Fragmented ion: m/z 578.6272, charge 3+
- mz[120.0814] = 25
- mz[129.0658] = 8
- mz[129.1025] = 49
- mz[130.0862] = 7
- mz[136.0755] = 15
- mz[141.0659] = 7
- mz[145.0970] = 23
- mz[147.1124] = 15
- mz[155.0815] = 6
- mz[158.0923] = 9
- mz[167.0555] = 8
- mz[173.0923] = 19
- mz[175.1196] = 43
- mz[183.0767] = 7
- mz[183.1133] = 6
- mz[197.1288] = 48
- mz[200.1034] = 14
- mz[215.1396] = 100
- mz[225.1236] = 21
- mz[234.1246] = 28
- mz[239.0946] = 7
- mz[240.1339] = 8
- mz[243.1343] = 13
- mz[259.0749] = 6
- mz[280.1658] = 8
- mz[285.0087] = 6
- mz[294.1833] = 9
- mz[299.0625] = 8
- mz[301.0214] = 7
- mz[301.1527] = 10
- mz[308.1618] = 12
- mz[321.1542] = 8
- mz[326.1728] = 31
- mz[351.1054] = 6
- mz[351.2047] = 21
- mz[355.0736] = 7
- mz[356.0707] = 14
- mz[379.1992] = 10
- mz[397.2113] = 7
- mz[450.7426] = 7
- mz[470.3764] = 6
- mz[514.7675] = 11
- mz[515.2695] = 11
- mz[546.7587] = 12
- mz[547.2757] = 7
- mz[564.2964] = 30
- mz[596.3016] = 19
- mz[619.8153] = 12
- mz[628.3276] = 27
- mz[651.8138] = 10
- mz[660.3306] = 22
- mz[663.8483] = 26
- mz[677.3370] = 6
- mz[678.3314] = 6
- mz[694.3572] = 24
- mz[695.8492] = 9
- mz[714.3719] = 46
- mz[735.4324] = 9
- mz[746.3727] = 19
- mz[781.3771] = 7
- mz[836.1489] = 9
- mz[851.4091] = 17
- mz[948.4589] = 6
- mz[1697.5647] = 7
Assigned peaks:
- 175.1196: y1
- 596.3016: y10^2
- 660.3306: y11^2
- 695.8492: y12^2
- 746.3727: y13^2
- 243.1343: b2
- 158.0923: y1-17
- 628.3276: y11-64^2
- 651.8138: y11-17^2
- 663.8483: y12-64^2
- 714.3719: y13-64^2
- 225.1236: b2-18
- 326.1728: b3-18
- 397.2113: b4-18
- 215.1396: a2
- 301.1527: int. TAQ
Call: ELTAQVQSAREQM[Oxidation]AR
Reliability: very likely
Modified residues: oxidation on M13
Calculated mass: 1732.8526 Da
Share of listed intensity explained: 40%
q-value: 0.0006
Species: Nitrospira moscoviensis
Neutral mass: 1732.860 Da

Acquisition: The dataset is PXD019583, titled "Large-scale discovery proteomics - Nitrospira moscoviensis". Taxon: Nitrospira moscoviensis. Protease for the digest: trypsin. Measured on Q Exactive.